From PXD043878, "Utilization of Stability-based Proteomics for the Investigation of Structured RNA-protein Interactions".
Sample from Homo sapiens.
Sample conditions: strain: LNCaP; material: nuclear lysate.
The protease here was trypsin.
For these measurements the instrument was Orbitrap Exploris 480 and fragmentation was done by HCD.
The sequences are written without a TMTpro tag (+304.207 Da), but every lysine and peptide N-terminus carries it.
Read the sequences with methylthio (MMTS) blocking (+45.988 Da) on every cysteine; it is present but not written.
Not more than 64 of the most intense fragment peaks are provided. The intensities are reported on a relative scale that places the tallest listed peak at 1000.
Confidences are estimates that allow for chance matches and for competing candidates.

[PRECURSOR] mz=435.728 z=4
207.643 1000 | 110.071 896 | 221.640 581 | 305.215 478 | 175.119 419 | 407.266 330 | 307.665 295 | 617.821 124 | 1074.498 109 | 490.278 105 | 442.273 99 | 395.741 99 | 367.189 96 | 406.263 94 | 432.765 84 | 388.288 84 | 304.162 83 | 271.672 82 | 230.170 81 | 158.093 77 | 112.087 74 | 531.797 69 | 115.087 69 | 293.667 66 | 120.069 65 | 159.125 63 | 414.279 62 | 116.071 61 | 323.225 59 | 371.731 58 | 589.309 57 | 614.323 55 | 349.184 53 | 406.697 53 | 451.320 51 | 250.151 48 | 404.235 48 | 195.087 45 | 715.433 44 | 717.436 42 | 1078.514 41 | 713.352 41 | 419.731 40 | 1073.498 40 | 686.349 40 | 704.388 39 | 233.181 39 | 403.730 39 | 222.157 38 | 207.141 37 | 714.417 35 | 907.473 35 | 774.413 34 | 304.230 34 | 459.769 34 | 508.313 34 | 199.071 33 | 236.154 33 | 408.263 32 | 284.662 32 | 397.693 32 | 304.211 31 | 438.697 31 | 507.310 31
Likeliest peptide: HGDM(+15.99)DQKER (confident)
Modified residues: oxidation on M4; Share of listed intensity explained: 48%; Cleavages seen: 7 of 8; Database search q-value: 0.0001; Measured neutral mass: 1738.883 Da; Termini: one end was not made by the enzyme
Peak identities: imm. H (110.07) | imm. R-NH3 (112.09) | y1-NH3+ (158.09) | y1+ (175.12) | b1++ (221.64) | b2++ (250.15) | y2+ (304.16) | tag ion (305.22) | b3++ (307.67) | a1+ (414.28) | precursor-CH4SO++++ (419.73) | y4++ (432.77) | b5++ (438.70) | b1+ (442.27) | y5++ (490.28) | b3+ (614.32)